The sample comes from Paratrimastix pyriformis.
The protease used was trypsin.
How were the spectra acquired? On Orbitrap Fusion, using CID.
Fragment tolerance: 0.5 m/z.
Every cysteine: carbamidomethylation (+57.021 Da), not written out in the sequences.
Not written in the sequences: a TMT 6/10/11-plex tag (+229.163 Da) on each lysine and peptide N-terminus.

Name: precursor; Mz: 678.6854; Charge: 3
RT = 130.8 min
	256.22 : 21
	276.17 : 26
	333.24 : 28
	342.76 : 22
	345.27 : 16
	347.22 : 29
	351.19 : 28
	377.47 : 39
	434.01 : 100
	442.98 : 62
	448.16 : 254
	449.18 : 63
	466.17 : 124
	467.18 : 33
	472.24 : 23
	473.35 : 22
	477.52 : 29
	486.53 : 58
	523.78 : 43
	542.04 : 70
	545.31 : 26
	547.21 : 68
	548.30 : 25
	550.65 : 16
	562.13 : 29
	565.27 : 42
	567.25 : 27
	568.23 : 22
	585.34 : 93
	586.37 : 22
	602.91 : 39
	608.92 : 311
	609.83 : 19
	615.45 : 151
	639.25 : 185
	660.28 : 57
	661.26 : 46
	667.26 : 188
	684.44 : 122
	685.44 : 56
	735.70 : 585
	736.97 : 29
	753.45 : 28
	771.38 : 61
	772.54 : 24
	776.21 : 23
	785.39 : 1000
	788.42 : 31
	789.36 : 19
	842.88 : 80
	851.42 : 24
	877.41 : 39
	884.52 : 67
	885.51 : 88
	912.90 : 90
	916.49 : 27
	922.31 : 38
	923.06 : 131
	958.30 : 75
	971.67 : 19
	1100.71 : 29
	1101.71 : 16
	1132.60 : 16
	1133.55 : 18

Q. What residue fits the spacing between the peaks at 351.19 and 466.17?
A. Measured gap 114.98 versus residue mass 115.03: a match to aspartate (D).

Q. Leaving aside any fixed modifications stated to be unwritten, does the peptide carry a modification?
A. No modifications to list.

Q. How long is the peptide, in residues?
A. 16 residues in total.

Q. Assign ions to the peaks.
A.
  351.19 y3 +CAT
  466.17 y4 +D
  565.27 y5 +V
  472.24 b2 +NQ
  585.34 b3 +L
  684.44 b4 +V
  771.38 b5 +S
  884.52 b6 +L
  1100.71 b8 +SE
  735.70 b11++ +QQL
  785.39 b12++ +V
  842.88 b13++ +D
  448.16 y4-H2O
  547.21 y5-H2O
  660.28 y6-H2O
  788.42 y7-H2O
  753.45 b5-H2O
  449.18 y4-H2O 13C
  467.18 y4 13C
  548.30 y5-H2O 13C
  586.37 b3 13C
  685.44 b4 13C
  772.54 b5 13C
  1101.71 b8 13C

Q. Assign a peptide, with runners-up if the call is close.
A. NQLVSLSEQQLVDCAT
Reliability: 0.99

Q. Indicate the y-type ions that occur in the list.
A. y3, y4 and y5.

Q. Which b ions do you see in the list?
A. b2, b3, b4, b5, b6, b8, b11, b12 and b13.